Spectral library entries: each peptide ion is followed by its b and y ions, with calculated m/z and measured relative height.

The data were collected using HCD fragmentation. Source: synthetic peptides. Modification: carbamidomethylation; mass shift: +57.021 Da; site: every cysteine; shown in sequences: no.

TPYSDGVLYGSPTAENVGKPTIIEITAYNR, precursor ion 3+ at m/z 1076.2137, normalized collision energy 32
m/z 175.119 rel 17.00 label y_1
m/z 199.108 rel 23.00 label b_2
m/z 289.162 rel 5.00 label y_2
m/z 362.171 rel 11.00 label b_3
m/z 449.203 rel 11.00 label b_4
m/z 452.225 rel 6.00 label y_3
m/z 523.262 rel 5.00 label y_4
m/z 564.230 rel 11.00 label b_5
m/z 621.251 rel 4.00 label b_6
m/z 624.310 rel 13.00 label y_5
m/z 645.856 rel 5.00 label y_11++
m/z 709.904 rel 5.00 label y_12++
m/z 720.320 rel 21.00 label b_7
m/z 737.394 rel 13.00 label y_6
m/z 833.404 rel 13.00 label b_8
m/z 866.437 rel 16.00 label y_7
m/z 979.521 rel 16.00 label y_8
m/z 1044.060 rel 24.00 label y_19++
m/z 1068.018 rel 10.00 label b_21++
m/z 1087.576 rel 5.00 label y_20++
m/z 1116.087 rel 25.00 label y_21++
m/z 1193.652 rel 6.00 label y_10
m/z 1197.619 rel 23.00 label y_22++
m/z 1245.624 rel 7.00 label b_24++
m/z 1254.161 rel 29.00 label y_23++
m/z 1290.705 rel 100.00 label y_11
m/z 1332.206 rel 8.00 label y_25++
m/z 1338.621 rel 3.00 label b_13
m/z 1389.719 rel 6.00 label y_26++
m/z 1418.800 rel 6.00 label y_12
m/z 1475.822 rel 28.00 label y_13
m/z 1514.767 rel 5.00 label y_28++
m/z 1688.933 rel 6.00 label y_15

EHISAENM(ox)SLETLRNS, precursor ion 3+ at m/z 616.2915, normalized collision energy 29
m/z 106.050 rel 3.00 label y_1
m/z 220.093 rel 4.00 label y_2
m/z 267.109 rel 14.00 label b_2
m/z 376.194 rel 12.00 label y_3
m/z 380.193 rel 11.00 label b_3
m/z 391.177 rel 11.00 label b_7++
m/z 464.695 rel 26.00 label b_8++
m/z 467.225 rel 6.00 label b_4
m/z 489.278 rel 13.00 label y_4
m/z 508.211 rel 6.00 label b_9++
m/z 538.262 rel 7.00 label b_5
m/z 590.326 rel 46.00 label y_5
m/z 667.305 rel 15.00 label b_6
m/z 719.368 rel 100.00 label y_6
m/z 781.348 rel 29.00 label b_7
m/z 832.452 rel 27.00 label y_7
m/z 919.484 rel 34.01 label y_8
m/z 928.383 rel 8.00 label b_8
m/z 1015.415 rel 11.00 label b_9

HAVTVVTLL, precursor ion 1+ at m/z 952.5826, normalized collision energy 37
m/z 209.103 rel 100.00 label b_2
m/z 308.172 rel 39.99 label b_3
m/z 409.219 rel 23.00 label b_4
m/z 508.288 rel 25.00 label b_5
m/z 607.356 rel 5.00 label b_6

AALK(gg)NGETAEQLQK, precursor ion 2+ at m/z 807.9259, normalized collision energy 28
m/z 143.081 rel 3.00 label b_2
m/z 147.113 rel 9.00 label y_1
m/z 256.166 rel 7.00 label b_3
m/z 275.171 rel 14.00 label y_2
m/z 388.255 rel 11.00 label y_3
m/z 498.303 rel 36.01 label b_4
m/z 516.314 rel 13.00 label y_4
m/z 612.346 rel 11.00 label b_5
m/z 645.357 rel 11.00 label y_5
m/z 680.347 rel 38.99 label y_11++
m/z 716.394 rel 12.00 label y_6
m/z 736.889 rel 38.99 label y_12++
m/z 772.407 rel 7.00 label y_13++
m/z 798.410 rel 10.00 label b_7
m/z 817.441 rel 28.00 label y_7
m/z 899.458 rel 4.00 label b_8
m/z 946.484 rel 14.00 label y_8
m/z 970.495 rel 7.00 label b_9
m/z 1003.505 rel 50.98 label y_9
m/z 1117.548 rel 100.00 label y_10
m/z 1227.596 rel 7.00 label b_11
m/z 1340.680 rel 6.00 label b_12
m/z 1359.686 rel 11.00 label y_11

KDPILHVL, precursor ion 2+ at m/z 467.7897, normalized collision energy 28
m/z 132.102 rel 31.01 label y_1
m/z 231.170 rel 21.00 label y_2
m/z 244.129 rel 37.99 label b_2
m/z 346.229 rel 31.01 label y_6++
m/z 352.708 rel 100.00 label b_6++
m/z 368.229 rel 27.00 label y_3
m/z 402.242 rel 34.01 label b_7++
m/z 481.313 rel 17.00 label y_4
m/z 567.350 rel 34.01 label b_5
m/z 594.397 rel 5.00 label y_5
m/z 691.450 rel 100.00 label y_6
m/z 704.409 rel 56.98 label b_6
m/z 806.477 rel 25.00 label y_7

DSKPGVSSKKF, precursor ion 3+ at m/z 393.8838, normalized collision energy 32
m/z 166.086 rel 18.01 label y_1
m/z 203.066 rel 11.00 label b_2
m/z 243.121 rel 2.00 label b_5++
m/z 255.158 rel 10.00 label y_4++
m/z 294.181 rel 60.99 label y_2
m/z 298.674 rel 30.00 label y_5++
m/z 331.161 rel 6.00 label b_3
m/z 348.208 rel 2.00 label y_6++
m/z 376.719 rel 5.00 label y_7++
m/z 422.276 rel 17.00 label y_3
m/z 425.245 rel 100.00 label y_8++
m/z 428.214 rel 4.00 label b_4
m/z 485.235 rel 38.99 label b_5
m/z 489.293 rel 18.99 label y_9++
m/z 507.783 rel 2.00 label b_10++
m/z 509.308 rel 22.00 label y_4
m/z 532.809 rel 7.00 label y_10++
m/z 584.304 rel 7.00 label b_6
m/z 596.340 rel 60.99 label y_5
m/z 695.409 rel 7.00 label y_6
m/z 752.430 rel 22.00 label y_7
m/z 849.483 rel 24.00 label y_8